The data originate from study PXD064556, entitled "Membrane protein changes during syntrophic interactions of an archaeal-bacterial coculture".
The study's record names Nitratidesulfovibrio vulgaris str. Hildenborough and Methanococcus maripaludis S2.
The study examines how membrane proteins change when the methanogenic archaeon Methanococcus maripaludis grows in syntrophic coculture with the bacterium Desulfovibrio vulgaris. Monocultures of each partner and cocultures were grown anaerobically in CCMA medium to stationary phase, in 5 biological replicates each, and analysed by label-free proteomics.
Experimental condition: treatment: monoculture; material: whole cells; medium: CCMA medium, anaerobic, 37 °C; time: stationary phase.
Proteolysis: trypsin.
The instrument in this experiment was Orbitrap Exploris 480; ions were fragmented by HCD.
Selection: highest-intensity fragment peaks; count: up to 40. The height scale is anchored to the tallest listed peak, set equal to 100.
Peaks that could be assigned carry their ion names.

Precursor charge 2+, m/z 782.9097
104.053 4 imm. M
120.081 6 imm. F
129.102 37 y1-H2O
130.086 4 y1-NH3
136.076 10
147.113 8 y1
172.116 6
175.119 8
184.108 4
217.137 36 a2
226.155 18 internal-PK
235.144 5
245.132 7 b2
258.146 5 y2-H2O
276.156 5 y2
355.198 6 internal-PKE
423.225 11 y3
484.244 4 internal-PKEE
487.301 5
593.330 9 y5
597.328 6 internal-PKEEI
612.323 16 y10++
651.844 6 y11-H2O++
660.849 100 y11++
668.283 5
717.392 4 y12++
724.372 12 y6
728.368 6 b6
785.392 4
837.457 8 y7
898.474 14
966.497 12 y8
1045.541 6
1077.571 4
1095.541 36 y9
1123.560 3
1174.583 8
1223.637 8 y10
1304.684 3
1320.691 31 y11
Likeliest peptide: MIPKEEIMGIFEK
Conf.: near certain, 99%
Modified residues: none; Formula: C71H117N15O20S2; Error: +0.5 ppm; Bonds covered: 11 of 12; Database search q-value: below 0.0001; Species: Methanococcus maripaludis; Precursor neutral mass: 1563.805 Da; Order not shown by the fragments: G9-I10